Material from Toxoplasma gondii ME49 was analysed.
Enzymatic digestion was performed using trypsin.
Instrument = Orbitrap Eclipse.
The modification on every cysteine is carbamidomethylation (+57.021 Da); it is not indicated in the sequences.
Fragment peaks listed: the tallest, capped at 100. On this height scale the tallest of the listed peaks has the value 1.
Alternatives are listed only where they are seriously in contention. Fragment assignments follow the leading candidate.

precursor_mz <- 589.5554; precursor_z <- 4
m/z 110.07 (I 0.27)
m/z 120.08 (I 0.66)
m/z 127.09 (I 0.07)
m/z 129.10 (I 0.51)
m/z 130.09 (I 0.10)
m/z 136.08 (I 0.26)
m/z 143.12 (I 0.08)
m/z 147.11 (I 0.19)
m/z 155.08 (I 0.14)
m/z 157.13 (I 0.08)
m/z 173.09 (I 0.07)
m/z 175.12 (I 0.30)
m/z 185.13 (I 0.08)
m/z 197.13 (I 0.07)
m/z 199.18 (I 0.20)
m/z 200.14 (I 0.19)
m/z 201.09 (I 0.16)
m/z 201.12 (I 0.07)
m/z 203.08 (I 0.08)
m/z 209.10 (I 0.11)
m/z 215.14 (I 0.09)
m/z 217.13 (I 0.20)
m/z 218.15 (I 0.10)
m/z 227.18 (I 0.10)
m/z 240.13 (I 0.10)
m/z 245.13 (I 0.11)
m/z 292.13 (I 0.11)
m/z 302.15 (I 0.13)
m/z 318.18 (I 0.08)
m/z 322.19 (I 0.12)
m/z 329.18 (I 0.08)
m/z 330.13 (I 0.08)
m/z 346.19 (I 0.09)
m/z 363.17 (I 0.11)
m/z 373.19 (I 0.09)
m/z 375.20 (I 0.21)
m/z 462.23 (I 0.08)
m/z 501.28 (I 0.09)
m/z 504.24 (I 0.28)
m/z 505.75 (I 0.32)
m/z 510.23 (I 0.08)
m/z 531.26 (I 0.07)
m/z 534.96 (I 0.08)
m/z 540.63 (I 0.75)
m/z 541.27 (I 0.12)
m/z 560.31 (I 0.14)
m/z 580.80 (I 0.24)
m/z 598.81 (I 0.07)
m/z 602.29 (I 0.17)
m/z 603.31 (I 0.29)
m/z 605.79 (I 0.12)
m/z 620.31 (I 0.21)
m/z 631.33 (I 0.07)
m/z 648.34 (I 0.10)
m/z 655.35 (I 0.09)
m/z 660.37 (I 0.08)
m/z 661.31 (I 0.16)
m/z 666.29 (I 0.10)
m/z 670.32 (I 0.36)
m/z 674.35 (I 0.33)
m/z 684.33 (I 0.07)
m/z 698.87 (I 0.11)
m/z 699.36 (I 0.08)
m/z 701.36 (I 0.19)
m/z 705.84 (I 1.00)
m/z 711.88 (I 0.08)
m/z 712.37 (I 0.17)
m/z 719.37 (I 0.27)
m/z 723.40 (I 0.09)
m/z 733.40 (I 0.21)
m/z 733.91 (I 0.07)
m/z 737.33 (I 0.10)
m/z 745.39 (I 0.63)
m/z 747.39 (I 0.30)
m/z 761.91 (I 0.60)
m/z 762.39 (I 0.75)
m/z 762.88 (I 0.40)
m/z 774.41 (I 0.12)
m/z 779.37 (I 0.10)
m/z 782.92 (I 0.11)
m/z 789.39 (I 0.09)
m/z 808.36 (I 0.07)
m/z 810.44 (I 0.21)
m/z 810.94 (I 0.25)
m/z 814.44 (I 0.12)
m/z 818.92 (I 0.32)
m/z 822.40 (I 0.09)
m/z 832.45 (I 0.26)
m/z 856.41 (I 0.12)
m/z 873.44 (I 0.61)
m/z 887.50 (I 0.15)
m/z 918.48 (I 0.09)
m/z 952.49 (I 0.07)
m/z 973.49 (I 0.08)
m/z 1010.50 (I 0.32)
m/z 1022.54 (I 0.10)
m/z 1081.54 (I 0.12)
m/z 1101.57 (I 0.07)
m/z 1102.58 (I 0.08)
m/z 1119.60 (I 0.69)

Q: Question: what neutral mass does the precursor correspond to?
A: That works out to 2354.192 Da: (m/z − 1.00728) × 4.

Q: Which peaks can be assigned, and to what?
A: {"175.12": "y1", "375.20": "y3", "504.24": "y4", "603.31": "y5", "674.35": "y6", "745.39": "y7", "873.44": "y8", "1010.50": "y9", "505.75": "y9^2+", "1081.54": "y10", "541.27": "y10^2+", "605.79": "y11^2+", "670.32": "y12^2+", "705.84": "y13^2+", "818.92": "y15^2+", "620.31": "b5", "719.37": "b6", "832.45": "b7", "856.41": "y8-17", "661.31": "y12-18^2+", "240.13": "b2-18", "531.26": "b4-18", "602.29": "b5-18", "701.36": "b6-18", "814.44": "b7-18", "330.13": "AEE internal", "363.17": "YQA internal", "462.23": "YQAV internal", "110.07": "H immonium", "136.08": "Y immonium"}

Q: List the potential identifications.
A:
#1 EKYQAVLLAEEAHQAAVEAER (0.99)

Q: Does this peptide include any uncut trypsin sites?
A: Yes: after K2 (1 in all).

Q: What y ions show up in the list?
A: y1, y3, y4, y5, y6, y7, y8, y9, y10, y11, y12, y13 and y15.